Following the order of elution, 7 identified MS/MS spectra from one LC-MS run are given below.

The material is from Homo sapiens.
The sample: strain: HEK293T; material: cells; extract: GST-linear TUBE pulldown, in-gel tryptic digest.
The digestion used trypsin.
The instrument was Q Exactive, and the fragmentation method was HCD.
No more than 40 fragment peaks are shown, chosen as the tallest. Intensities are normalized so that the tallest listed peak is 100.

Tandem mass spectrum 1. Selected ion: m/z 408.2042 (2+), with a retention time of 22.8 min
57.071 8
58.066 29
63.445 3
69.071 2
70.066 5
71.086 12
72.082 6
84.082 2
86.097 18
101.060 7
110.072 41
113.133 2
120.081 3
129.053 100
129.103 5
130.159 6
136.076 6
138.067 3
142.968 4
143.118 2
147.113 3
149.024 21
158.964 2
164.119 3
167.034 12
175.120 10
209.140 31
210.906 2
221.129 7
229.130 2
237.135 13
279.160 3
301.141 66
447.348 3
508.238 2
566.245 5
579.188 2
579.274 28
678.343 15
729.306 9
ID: HVAC[+45.9877]LAR, 0.90
Measured neutral mass: 814.394 Da
Peak annotations:
y1	175.120
y4	508.238
y5	579.274
y6	678.343
b2	237.135
y2-NH3	229.130
a2	209.140
immonium V	72.082
immonium L/I	86.097
immonium H	110.072

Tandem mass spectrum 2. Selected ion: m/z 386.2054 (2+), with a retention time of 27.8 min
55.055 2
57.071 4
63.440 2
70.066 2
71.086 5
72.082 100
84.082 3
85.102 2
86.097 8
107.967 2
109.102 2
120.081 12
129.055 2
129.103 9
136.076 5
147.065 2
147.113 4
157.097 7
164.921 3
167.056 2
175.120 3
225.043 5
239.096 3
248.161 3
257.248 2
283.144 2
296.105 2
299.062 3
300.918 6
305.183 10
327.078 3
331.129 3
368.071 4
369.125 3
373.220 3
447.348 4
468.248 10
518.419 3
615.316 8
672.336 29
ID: VGFYGTK, 0.99
Formula: C37H54N8O10 | Backbone bonds with an ion: 6 of 6 | Measured neutral mass: 770.396 Da | Order not fixed by the main ion series: none
Peak annotations:
y1	147.113
y2	248.161
y3	305.183
y4	468.248
y5	615.316
y6	672.336
b2	157.097
a2	129.103
immonium V	72.082
immonium K-NH3	84.082
immonium F	120.081
immonium Y	136.076

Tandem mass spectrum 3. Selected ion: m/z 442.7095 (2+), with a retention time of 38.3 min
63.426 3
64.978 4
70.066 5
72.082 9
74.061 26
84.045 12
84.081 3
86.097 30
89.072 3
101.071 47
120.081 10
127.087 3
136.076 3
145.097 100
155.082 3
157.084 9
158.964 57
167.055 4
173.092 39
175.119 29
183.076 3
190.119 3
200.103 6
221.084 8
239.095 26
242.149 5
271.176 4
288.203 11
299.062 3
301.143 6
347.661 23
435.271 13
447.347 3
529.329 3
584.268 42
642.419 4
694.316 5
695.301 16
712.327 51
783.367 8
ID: TAQC[+45.9877]FLR, 0.90
Measured neutral mass: 883.404 Da
Peak annotations:
y1	175.119
y2	288.203
y3	435.271
y4	584.268
y5	712.327
y6	783.367
b2	173.092
y2-NH3	271.176
y5-NH3	695.301
b2-H2O	155.082
a1	74.061
a2	145.097
AQ internal	200.103
immonium Q-NH3	84.045
immonium L/I	86.097
immonium Q	101.071
immonium F	120.081

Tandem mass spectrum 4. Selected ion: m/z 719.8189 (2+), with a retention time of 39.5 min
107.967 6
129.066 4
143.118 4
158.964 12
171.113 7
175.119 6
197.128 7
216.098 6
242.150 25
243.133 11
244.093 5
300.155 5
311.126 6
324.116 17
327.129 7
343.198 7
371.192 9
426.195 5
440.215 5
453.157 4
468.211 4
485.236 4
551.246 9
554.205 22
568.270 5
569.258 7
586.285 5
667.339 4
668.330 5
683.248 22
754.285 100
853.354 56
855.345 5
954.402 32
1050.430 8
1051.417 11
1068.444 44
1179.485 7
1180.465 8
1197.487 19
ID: AGLENTVAETEC[+45.9877]R, 0.90
Measured neutral mass: 1437.623 Da
Peak annotations:
y1	175.119
y2	324.116
y3	453.157
y4	554.205
y5	683.248
y6	754.285
y7	853.354
y8	954.402
y9	1068.444
y10	1197.487
b2	129.066
b3	242.150
b4	371.192
b5	485.236
b6	586.285
y9-H2O	1050.430
y9-NH3	1051.417
y10-H2O	1179.485
y10-NH3	1180.465
b5-NH3	468.211
b6-H2O	568.270
b6-NH3	569.258
b7-H2O	667.339
b7-NH3	668.330
a4	343.198
GL-CO internal	143.118
GL internal	171.113
NT internal	216.098
LE internal	243.133
EN internal	244.093
GLE internal	300.155

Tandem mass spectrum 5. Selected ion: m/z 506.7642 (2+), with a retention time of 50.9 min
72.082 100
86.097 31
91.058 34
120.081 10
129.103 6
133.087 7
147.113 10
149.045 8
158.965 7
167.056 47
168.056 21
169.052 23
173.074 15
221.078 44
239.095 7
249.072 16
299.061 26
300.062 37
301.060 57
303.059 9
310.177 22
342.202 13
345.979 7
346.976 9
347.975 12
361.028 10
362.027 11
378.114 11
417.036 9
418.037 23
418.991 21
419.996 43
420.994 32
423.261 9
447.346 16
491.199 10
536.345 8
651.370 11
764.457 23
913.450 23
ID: VC[+45.9877]LDIIYK, 0.90
Measured neutral mass: 1011.514 Da
Peak annotations:
y1	147.113
y2	310.177
y3	423.261
y4	536.345
y5	651.370
y6	764.457
y7	913.450
b2	249.072
y1-H2O	129.103
a2	221.078
LDI internal	342.202
C[+45.9877]LD internal	378.114
C[+45.9877]LDI internal	491.199
immonium V	72.082
immonium L/I	86.097

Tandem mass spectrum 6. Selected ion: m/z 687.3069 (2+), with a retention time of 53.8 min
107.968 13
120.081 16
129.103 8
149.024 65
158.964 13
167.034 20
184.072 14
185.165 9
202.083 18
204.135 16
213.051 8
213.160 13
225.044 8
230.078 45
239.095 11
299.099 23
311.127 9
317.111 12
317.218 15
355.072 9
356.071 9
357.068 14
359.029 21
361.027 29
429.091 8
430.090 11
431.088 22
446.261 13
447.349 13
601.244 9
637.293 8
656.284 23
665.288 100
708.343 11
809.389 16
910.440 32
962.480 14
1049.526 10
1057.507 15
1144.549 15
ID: NDSFTTC[+45.9877]IELGK, 0.90
Measured neutral mass: 1372.599 Da
Peak annotations:
y2	204.135
y3	317.218
y4	446.261
y6	708.343
y7	809.389
y8	910.440
y9	1057.507
y10	1144.549
b2	230.078
b3	317.111
y1-H2O	129.103
b2-NH3	213.051
b3-H2O	299.099
a2	202.083
immonium F	120.081

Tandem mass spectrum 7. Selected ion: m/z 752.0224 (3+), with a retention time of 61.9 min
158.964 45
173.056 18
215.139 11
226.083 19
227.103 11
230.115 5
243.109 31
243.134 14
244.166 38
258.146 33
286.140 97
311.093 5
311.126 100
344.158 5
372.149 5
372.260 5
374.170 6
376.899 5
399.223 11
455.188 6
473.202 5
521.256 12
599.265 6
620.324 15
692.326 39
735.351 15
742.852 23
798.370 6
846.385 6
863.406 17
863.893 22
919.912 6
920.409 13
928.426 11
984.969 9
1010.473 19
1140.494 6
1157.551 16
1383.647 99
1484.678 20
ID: DGLLENQTPEFFQDVC[+45.9877]KPK, 0.90
Measured neutral mass: 2253.045 Da
Peak annotations:
y2	244.166
y3	372.260
y4	521.256
y5	620.324
y6	735.351
y7	863.406
y8	1010.473
y9	1157.551
y11	1383.647
y11++	692.326
y12	1484.678
y12++	742.852
y14++	863.893
y15++	928.426
y16++	984.969
b2	173.056
b3	286.140
b4	399.223
y7-NH3	846.385
y13-NH3++	798.370
y15-NH3++	919.912
a3	258.146
LE-CO internal	215.139
PE internal	227.103
QT internal	230.115
NQ internal	243.109
LE internal	243.134
NQT internal	344.158
ENQ internal	372.149
PEF internal	374.170
ENQT internal	473.202
y15-NH3++ 13C	920.409